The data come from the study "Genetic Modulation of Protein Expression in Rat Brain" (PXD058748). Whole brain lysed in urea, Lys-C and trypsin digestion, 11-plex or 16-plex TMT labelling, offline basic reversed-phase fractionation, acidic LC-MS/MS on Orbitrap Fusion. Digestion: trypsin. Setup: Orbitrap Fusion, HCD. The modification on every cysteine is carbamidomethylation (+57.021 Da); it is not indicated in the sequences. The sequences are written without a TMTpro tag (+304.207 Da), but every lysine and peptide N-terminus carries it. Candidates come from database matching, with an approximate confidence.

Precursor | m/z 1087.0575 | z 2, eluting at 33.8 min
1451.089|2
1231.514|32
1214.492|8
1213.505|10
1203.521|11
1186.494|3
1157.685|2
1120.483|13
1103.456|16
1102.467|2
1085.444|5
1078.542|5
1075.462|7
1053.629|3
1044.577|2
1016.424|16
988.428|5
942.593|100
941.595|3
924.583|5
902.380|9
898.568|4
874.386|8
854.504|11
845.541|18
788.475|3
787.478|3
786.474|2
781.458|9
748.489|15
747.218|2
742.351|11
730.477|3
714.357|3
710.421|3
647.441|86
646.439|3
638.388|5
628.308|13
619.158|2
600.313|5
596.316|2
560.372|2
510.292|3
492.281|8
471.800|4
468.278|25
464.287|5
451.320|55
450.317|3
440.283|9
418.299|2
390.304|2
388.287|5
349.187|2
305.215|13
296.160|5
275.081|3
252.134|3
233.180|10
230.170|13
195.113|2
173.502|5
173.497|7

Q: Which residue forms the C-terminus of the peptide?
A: Lysine (K).

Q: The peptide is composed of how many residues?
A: Length: 13 residues.

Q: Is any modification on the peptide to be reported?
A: No modification to report.

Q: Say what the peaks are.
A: 451.320 is y1 +K; 647.441 is y3 +PV; 748.489 is y4 +T; 845.541 is y5 +P; 942.593 is y6 +P; 471.800 is y6^2+; 1157.685 is y8 +SQ; 468.278 is b1 +Y; 628.308 is b2 +C; 742.351 is b3 +N; 902.380 is b4 +C; 1016.424 is b5 +N; 1103.456 is b6 +S; 1231.514 is b7 +Q; 730.477 is y4-H2O; 924.583 is y6-H2O; 1053.629 is y7-NH3; 1085.444 is b6-H2O; 1213.505 is b7-H2O; 1214.492 is b7-NH3; 440.283 is a1; 600.313 is a2; 714.357 is a3; 874.386 is a4; 988.428 is a5; 1075.462 is a6; 1203.521 is a7; 1078.542 is precursor-NH3^2+; 195.113 is internal-PP; 275.081 is internal-CN; 296.160 is internal-PPT; 492.281 is internal-PPTPV; 305.215 is tag ion

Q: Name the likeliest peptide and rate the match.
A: YCNCNSQPPTPVK, secure

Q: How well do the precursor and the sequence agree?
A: We calculate m/z 1087.0549, so the error is +2.4 ppm.

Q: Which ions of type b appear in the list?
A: b1, b2, b3, b4, b5, b6 and b7.

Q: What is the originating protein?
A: Phosphofurin acidic cluster sorting protein 2 (Pacs2, D3ZJG4), residues 538 to 550 (other genes whose proteins hold it: 1).

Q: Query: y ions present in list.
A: y1, y3, y4, y5, y6 and y8.